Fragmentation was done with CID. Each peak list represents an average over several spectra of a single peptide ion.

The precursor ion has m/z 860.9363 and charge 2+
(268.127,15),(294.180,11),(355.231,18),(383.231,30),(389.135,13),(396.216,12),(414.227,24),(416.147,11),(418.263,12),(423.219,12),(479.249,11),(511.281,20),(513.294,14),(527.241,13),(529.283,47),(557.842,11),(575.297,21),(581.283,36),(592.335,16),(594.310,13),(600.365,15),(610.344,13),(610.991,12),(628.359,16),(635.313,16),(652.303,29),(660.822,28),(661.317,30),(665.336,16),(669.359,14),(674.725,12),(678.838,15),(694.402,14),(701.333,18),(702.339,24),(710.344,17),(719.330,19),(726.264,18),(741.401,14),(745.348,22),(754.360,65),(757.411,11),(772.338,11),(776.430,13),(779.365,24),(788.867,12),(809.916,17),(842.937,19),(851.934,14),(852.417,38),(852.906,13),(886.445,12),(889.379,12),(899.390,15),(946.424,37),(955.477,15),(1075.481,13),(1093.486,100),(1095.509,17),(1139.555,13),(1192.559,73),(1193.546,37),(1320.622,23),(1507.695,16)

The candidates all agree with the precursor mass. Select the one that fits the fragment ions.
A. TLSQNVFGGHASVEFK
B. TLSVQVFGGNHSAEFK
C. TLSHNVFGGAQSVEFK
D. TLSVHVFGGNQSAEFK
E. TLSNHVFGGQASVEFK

B
Matched fragment ions of the b and y series: 3 for A, 11 for B, 3 for C, 6 for D and 3 for E.

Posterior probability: 0.99
Interpreted peaks:
  294.180 y2
  383.231 b4-H2O
  414.227 int SVQV
  423.219 y3
  511.281 b5-H2O
  529.283 b5
  581.283 y5
  600.365 a6
  610.344 b6-H2O
  628.359 b6
  652.303 y12-NH3^2
  660.822 y12^2
  661.317 y12^2 M+1
  701.333 y6-NH3
  710.344 y13^2
  745.348 y14-NH3^2
  757.411 b7-H2O
  779.365 b15-NH3^2
  851.934 precursor-H2O^2
  852.417 precursor-NH3^2
  852.906 precursor-NH3^2 M+1
  946.424 y9
  1075.481 y10-H2O
  1093.486 y10
  1192.559 y11
  1193.546 y11 M+1
  1320.622 y12